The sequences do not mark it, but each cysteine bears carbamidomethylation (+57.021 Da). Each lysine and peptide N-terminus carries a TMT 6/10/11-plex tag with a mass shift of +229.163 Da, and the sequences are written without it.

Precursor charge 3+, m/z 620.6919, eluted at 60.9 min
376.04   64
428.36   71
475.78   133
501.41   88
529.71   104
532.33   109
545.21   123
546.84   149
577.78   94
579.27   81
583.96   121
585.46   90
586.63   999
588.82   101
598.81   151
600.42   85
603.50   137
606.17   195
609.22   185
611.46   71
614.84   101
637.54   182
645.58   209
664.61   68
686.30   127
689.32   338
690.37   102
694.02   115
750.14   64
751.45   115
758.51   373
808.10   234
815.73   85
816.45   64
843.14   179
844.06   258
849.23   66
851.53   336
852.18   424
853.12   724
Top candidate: ENTDNIKLEVAR
Probability: 0.99
Formula: C74[13C]8H140N20[15N]2O26 | Precursor mass error: +1.1 ppm | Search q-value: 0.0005 | Protein match: Adhesion G protein-coupled receptor L3 (ADGRL3, Q9HAR2) | Protein positions: 679-690 | Protein's organism: Homo sapiens | Order not shown by the fragments: N2-D4, I6-K7, A11-R12
Peak labels: 529.71: y7++, 586.63: y8++, 751.45: y11++, 689.32: b4, 637.54: b7++, 694.02: b8++, 758.51: b9++, 808.10: b10++, 614.84: precursor-H2O+++, 690.37: b4 M+1

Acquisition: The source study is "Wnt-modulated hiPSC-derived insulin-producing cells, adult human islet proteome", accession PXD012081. Sample organism: Homo sapiens. Recorded for this sample: run type: fraction series; material: hiPSC-derived pancreatic endocrine cells and adult pancreatic islets (mixed in TMT pool); extract: basic pH reversed-phase peptide fraction. Proteins were digested with trypsin. The instrument was Orbitrap Fusion, and the fragmentation method was CID. Fragment tolerance: 0.5 m/z.